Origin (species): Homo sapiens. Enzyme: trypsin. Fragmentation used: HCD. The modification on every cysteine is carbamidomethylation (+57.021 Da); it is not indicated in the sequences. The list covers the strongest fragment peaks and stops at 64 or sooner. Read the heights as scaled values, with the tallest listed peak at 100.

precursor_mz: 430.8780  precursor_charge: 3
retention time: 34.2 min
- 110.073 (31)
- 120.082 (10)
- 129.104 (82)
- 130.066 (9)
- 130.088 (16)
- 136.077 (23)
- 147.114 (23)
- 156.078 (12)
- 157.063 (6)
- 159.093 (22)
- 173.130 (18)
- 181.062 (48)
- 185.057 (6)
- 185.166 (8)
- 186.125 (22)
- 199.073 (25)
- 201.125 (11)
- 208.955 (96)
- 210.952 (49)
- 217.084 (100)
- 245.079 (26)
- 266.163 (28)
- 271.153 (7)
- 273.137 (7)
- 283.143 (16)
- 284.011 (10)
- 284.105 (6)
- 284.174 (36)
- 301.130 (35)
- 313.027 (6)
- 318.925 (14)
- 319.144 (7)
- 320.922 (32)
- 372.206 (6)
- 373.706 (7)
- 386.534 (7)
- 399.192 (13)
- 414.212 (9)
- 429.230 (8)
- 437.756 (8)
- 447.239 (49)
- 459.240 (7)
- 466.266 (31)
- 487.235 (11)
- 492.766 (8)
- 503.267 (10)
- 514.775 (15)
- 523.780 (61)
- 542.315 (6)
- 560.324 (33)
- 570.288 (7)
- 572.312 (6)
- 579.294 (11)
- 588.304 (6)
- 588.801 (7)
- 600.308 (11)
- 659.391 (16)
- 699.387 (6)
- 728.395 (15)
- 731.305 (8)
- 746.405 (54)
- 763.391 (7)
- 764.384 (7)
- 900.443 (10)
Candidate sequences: {"DEN(+0.98)GKWLYHK": "99%"}
Elemental formula: C59H83N15O18
Calculated mass: 1289.6041 Da
Error: +6.3 ppm
Matched intensity: 58%
Observed mass: 1289.612 Da
Order not fixed by the main ion series: none
Peak labels: immonium H (110.073), y1-H2O (129.104), y1-NH3 (130.088), immonium Y (136.077), y1 (147.114), immonium W (159.093), int GK (186.125), a2 (217.084), b2 (245.079), y2-H2O (266.163), int YH-CO (273.137), y2 (284.174), int YH (301.130), int GKW (372.206), y5^2 (373.706), y3-H2O (429.230), y6^2 (437.756), y3 (447.239), y7^2 (466.266), int N(+0.98)GKW (487.235), y8^2 (523.780), y4-H2O (542.315), y4 (560.324), y9-H2O^2 (579.294), y9^2 (588.304), y9^2 13C (588.801), b6 (731.305), y5 (746.405)